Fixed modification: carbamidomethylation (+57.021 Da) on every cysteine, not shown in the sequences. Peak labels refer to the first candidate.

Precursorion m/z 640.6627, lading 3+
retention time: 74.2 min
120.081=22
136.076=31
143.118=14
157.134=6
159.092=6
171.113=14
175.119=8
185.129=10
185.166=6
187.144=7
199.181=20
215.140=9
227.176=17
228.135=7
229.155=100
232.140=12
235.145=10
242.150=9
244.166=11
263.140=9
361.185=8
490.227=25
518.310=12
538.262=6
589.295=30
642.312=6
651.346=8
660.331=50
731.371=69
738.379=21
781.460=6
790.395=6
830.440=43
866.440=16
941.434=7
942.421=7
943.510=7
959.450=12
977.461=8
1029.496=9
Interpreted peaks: 731.371 is y7 | 660.331 is y6 | 830.440 is y8 | 589.295 is y5 | 490.227 is y4 | 120.081 is Imm-F | 199.181 is a2 | 227.176 is b2 | 143.118 is int. VA-CO | 171.113 is int. VA | 959.450 is b9-H2O | 232.140 is y2 | 185.129 is int. LA | 215.140 is int. TI | 242.150 is int. VAA | 361.185 is y3 | 175.119 is y1 | 977.461 is b9 | 187.144 is int. TI-CO | 157.134 is int. LA-CO | 642.312 is b6
Candidate: ILADDNFSTIVAAVEEGR
Confidence: 99%
Chemical formula: C83H134N22O30
Share of listed intensity explained: 58%
Bond coverage: 11 of 17
From protein: Calcium-transporting ATPase (si:dkey-28b4.8, F1Q7N8)
Residues: 741-758
Organism: Danio rerio
Specificity: one end was not made by the enzyme
Residues the ladder does not order: A3-N6, F7-T9

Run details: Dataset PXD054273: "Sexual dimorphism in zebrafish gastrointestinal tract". Species: Danio rerio. Recorded for this sample: material: gastrointestinal tract. Proteins were cut into peptides with trypsin. Mass spectrometer: Q Exactive HF. Fragmentation method: HCD.